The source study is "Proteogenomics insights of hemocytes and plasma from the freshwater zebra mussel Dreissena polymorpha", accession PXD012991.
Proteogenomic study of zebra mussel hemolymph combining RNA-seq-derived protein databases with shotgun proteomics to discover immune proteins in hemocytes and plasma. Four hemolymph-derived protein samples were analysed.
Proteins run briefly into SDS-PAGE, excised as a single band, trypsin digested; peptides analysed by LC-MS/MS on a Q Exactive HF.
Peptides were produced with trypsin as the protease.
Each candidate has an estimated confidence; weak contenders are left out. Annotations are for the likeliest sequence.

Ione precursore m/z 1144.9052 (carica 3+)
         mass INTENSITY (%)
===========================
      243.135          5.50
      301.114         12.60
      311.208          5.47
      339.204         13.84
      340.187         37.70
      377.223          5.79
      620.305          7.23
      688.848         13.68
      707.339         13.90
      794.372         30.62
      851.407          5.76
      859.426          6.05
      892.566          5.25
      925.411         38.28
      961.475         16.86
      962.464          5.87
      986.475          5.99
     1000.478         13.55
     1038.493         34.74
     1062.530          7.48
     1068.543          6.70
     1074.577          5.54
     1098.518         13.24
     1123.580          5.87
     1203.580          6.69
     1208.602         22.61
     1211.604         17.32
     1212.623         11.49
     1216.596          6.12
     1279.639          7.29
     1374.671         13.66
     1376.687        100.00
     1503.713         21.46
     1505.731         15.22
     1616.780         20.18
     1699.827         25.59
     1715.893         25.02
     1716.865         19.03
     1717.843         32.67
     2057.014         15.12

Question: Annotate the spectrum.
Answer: y3 = 377.223, y6 = 620.305, y7 = 707.339, y8 = 794.372, y9 = 925.411, y10 = 1038.493, y12 = 1208.602, y13 = 1279.639, y14 = 1376.687, y14 2+ = 688.848, y15 = 1505.731, b3 = 301.114, b10 = 1098.518, b11 = 1211.604, b12 = 1374.671, b13 = 1503.713, b14 = 1616.780, b15 = 1717.843, b15 2+ = 859.426, b18 = 2057.014, b15-H2O = 1699.827, b19-H2O 2+ = 1068.543, prec 2+ = 1716.865, int EL = 243.135, int PAGL = 339.204, int PLE = 340.187

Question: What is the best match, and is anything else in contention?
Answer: NGELELGFTHLYELTPLEPAGLLMSSGADMVK (confidence 0.99)

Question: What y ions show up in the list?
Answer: y3, y6, y7, y8, y9, y10, y12, y13, y14 and y15.

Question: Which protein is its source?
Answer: Beta-lactamase-related domain-containing protein (DPMN_097360, A0A9D4LB03), residues 240 to 271.

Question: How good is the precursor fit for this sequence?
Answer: A theoretical m/z of 1144.9070 puts the error at -1.6 ppm.

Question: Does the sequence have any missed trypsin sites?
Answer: No, none.